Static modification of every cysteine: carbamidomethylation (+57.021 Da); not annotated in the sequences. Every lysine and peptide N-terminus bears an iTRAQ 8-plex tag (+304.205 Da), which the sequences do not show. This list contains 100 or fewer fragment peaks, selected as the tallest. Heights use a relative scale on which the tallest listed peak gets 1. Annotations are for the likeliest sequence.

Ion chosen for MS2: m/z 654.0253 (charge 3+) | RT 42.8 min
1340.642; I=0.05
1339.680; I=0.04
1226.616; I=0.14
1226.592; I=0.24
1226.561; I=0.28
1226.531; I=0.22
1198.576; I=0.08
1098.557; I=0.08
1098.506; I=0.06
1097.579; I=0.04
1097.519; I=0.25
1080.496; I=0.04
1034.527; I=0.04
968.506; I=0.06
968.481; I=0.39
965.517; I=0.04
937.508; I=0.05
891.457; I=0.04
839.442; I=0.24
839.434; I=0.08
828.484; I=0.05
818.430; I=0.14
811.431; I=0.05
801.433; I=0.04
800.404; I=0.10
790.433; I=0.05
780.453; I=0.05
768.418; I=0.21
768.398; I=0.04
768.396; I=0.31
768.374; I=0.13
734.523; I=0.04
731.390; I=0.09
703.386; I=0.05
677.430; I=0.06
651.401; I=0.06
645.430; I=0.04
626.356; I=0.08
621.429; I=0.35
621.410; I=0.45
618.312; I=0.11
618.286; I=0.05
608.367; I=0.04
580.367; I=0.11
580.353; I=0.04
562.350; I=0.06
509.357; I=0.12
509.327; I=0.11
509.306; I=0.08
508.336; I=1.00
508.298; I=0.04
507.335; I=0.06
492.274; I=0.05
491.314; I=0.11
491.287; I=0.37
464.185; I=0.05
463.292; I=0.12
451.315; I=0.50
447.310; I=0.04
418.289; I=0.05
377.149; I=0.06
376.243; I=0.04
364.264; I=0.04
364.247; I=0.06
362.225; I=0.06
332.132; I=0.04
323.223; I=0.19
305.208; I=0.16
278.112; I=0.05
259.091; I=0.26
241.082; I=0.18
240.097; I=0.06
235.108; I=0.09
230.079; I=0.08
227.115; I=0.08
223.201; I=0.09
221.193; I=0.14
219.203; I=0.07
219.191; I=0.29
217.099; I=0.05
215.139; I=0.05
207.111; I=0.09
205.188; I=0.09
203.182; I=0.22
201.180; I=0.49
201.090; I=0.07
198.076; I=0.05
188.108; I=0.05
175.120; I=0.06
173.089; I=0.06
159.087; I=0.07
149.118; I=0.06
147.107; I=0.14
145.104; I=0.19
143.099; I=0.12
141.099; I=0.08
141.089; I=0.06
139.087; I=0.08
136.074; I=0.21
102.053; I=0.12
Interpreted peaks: 451.315 [y1 +K], 508.336 [y2 +G], 621.429 [y3 +L], 491.287 [b1 +W], 768.398 [b3 +YN], 839.434 [b4 +A], 968.481 [b5 +E], 1097.519 [b6 +E], 1226.561 [b7 +E], 491.314 [y2-NH3], 1080.496 [b6-NH3], 463.292 [a1], 626.356 [a2], 102.053 [imm E], 136.074 [imm Y]
Shortlist: {"WYNAEEEILGK": "99%"}
Formula: C76[13C]14H138N20[15N]2O26
Bond coverage: 9 of 10
Order not fixed by the main ion series: Y2-N3

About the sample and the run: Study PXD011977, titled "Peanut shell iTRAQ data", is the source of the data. This one is from Arachis hypogaea. Conditions of this sample: run type: fraction series; material: shell; extract: high-pH reversed-phase peptide fraction; itraq channels: mixed treatment conditions. Enzymatic digestion was performed using trypsin. The measurements were made on TripleTOF 5600.